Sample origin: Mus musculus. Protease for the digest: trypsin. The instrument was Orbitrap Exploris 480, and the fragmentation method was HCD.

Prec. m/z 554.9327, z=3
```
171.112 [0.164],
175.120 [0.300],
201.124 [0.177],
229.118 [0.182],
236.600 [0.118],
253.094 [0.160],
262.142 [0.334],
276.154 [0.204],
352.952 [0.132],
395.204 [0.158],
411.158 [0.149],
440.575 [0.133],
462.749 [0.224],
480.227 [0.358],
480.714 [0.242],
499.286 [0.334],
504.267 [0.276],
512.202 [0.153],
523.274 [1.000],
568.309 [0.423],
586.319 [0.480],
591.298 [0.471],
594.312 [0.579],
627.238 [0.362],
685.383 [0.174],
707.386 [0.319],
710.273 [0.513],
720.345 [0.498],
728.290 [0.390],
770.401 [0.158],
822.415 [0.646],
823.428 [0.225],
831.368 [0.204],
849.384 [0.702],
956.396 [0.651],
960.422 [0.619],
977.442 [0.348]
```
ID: HDSATDTIDIAPNHR
Confidence in the match: near certain
Modified residues: none
Chemical formula: C68H107N23O26
Calculated mass: 1661.7758 Da
Explained intensity: 47%
Bonds covered: 10 of 14
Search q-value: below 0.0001
From protein: TGF-beta receptor type-1 (Tgfbr1, Q64729)
Organism: Mus musculus
Peak labels: 175.120 y1, 523.274 y4, 262.142 y4^2+, 594.312 y5, 707.386 y6, 822.415 y7, 253.094 b2, 411.158 b4, 512.202 b5, 627.238 b6, 728.290 b7, 956.396 b9, 710.273 b7-H2O, 201.124 int ID-CO, 229.118 int ID
Further peaks fit a co-eluting peptide: KEAAVSVQEESDLEK, charge 3, m/z 554.61; its peaks: 276.154 y2, 499.286 b5, 504.267 y4, 586.319 b6, 591.298 y5, 720.345 y6, 849.384 y7, 977.442 y8